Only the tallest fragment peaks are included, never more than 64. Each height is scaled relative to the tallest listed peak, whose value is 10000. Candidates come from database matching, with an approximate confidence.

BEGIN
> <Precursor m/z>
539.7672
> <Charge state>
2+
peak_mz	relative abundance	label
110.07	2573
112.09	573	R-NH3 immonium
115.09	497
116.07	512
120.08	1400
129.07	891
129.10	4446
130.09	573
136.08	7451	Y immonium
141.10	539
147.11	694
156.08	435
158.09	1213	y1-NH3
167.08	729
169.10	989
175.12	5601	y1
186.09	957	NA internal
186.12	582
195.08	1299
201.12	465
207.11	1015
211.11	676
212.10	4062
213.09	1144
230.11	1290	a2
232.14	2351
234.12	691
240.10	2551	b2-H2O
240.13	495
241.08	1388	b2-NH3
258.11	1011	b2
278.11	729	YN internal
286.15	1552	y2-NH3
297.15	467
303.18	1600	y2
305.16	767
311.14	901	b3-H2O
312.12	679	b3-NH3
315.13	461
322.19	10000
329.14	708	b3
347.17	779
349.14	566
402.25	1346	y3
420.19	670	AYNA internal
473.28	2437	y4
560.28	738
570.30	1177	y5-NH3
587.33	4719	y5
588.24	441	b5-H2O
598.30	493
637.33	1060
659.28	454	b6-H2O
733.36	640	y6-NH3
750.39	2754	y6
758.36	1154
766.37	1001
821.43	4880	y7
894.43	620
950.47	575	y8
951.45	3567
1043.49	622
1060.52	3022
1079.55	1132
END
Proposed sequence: QEAYNAVQR
Reliability: 0.99
Modifications: none
Monoisotopic mass: 1077.5203 Da
Matched intensity: 47%
Bonds covered: 8 of 8
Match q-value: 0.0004

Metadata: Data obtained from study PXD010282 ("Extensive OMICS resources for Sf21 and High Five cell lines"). The study's record names Spodoptera frugiperda and Trichoplusia ni. Digested with trypsin. Fragment peaks have been charge-reduced to 1+ wherever their charge could be determined.